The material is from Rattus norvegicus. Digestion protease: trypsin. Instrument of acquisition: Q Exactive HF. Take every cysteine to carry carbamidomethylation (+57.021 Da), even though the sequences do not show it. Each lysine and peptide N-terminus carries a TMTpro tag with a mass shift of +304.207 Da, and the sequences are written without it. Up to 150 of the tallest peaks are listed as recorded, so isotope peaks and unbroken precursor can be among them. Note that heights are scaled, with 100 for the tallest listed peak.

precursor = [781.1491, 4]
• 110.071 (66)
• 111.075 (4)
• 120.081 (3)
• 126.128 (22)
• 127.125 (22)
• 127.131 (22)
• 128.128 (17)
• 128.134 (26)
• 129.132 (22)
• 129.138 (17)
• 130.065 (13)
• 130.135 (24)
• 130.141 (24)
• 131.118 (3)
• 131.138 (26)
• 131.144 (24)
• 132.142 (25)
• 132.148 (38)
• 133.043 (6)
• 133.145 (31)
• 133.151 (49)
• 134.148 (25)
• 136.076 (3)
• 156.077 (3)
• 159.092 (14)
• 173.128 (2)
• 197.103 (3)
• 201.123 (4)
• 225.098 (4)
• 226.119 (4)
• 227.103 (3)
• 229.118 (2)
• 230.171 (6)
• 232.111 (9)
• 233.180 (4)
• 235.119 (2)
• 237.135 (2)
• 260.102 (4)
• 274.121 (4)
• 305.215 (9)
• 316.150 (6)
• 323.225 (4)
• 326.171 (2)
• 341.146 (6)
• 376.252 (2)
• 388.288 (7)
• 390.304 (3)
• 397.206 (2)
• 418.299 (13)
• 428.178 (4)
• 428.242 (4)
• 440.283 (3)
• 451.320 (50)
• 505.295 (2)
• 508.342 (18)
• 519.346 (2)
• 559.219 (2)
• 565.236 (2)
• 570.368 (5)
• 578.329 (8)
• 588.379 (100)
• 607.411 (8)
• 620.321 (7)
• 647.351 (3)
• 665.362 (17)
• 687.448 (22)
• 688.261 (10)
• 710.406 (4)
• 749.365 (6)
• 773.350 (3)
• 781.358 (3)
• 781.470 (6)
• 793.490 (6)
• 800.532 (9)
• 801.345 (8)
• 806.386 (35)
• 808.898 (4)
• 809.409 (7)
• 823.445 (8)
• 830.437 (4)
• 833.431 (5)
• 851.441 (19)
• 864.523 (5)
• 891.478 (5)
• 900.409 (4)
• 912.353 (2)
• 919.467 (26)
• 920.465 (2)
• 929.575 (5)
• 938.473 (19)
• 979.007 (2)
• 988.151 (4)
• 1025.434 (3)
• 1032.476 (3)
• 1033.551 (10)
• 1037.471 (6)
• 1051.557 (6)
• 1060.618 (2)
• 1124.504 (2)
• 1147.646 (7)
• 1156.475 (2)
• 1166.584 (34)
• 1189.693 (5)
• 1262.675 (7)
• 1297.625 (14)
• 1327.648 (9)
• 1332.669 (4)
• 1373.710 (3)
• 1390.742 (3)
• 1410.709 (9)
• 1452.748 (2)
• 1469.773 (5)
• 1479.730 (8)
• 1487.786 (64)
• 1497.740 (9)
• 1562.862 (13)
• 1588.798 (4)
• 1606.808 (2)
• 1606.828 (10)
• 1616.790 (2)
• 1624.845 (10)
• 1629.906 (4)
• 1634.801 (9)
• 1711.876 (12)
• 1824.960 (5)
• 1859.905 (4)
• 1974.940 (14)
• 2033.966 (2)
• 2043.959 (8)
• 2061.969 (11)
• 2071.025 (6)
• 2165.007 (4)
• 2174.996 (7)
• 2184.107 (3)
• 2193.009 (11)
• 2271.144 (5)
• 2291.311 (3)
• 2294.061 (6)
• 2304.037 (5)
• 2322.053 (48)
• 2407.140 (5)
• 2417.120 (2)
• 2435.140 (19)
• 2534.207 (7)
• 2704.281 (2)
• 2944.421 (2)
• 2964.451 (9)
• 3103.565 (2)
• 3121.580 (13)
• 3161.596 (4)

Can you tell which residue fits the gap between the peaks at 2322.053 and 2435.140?
The step is 113.087; leucine or isoleucine (L/I) has residue mass 113.084 and matches it.

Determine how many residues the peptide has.
Residue count: 21.

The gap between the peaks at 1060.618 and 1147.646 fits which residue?
A residue mass of 87.032, that of serine (S), matches the observed gap of 87.028.

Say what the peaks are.
451.320 (y1 +K) | 588.379 (y2 +H) | 687.448 (y3 +V) | 800.532 (y4 +L) | 929.575 (y5 +E) | 1060.618 (y6 +M) | 1147.646 (y7 +S) | 1262.675 (y8 +D) | 1390.742 (y9 +Q) | 1487.786 (y10 +P) | 1624.845 (y11 +H) | 1711.876 (y12 +S) | 1824.960 (y13 +L) | 2071.025 (y15 +DM) | 2184.107 (y16 +L) | 2271.144 (y17 +S) | 2704.281 (y20 +CSW) | 418.299 (b1 +I) | 578.329 (b2 +C) | 665.362 (b3 +S) | 851.441 (b4 +W) | 938.473 (b5 +S) | 1051.557 (b6 +L) | 1166.584 (b7 +D) | 1297.625 (b8 +M) | 1410.709 (b9 +L) | 1497.740 (b10 +S) | 1634.801 (b11 +H) | 1859.905 (b13 +PQ) | 1974.940 (b14 +D) | 2061.969 (b15 +S) | 2193.009 (b16 +M) | 2322.053 (b17 +E) | 2435.140 (b18 +L) | 2534.207 (b19 +V) | 570.368 (y2-H2O) | 1373.710 (y9-NH3) | 1469.773 (y10-H2O) | 1606.828 (y11-H2O) | 647.351 (b3-H2O) | 833.431 (b4-H2O) | 1033.551 (b6-H2O) | 1479.730 (b10-H2O) | 1616.790 (b11-H2O) | 808.898 (b11-H2O(2+)) | 2043.959 (b15-H2O) | 2174.996 (b16-H2O) | 2304.037 (b17-H2O) | 2417.120 (b18-H2O) | 390.304 (a1) | 823.445 (a4) | 1606.808 (a11) | 2033.966 (a15) | 2165.007 (a16) | 2294.061 (a17) | 2407.140 (a18) | 3121.580 (precursor) | 173.128 (int. SL-CO) | 197.103 (int. SH-CO) | 201.123 (int. SL) | 225.098 (int. SH) | 226.119 (int. PQ) | 229.118 (int. LD) | 235.119 (int. HP) | 237.135 (int. VH) | 274.121 (int. SW) | 316.150 (int. SLD) | 341.146 (int. PQD) | 428.178 (int. PQDS) | 559.219 (int. PQDSM) | 688.261 (int. PQDSME) | 110.071 (imm H) | 133.043 (imm C(cam)) | 159.092 (imm W) | 305.215 (cleaved tag) | 126.128 (tag reporter) | 127.125 (tag reporter) | 127.131 (tag reporter) | 128.128 (tag reporter) | 128.134 (tag reporter) | 129.132 (tag reporter) | 129.138 (tag reporter) | 130.135 (tag reporter) | 130.141 (tag reporter) | 131.138 (tag reporter) | 131.144 (tag reporter) | 132.142 (tag reporter) | 132.148 (tag reporter) | 133.145 (tag reporter) | 133.151 (tag reporter) | 134.148 (tag reporter) | 111.075 (imm H+i)

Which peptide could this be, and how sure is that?
ICSWSLDMLSHPQDSMELVHK (0.99)

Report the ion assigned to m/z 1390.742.
The m/z 1390.742 peak is y9, meaning the last 9 residues (QDSMELVHK), charge 1+.

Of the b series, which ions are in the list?
b1, b2, b3, b4, b5, b6, b7, b8, b9, b10, b11, b13, b14, b15, b16, b17, b18 and b19.

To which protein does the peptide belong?
Cytoplasmic dynein 1 intermediate chain 2 (Dync1i2, Q62871), residues 407 to 427.

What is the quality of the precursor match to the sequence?
Theoretical m/z = 781.1496, thus error = -0.6 ppm.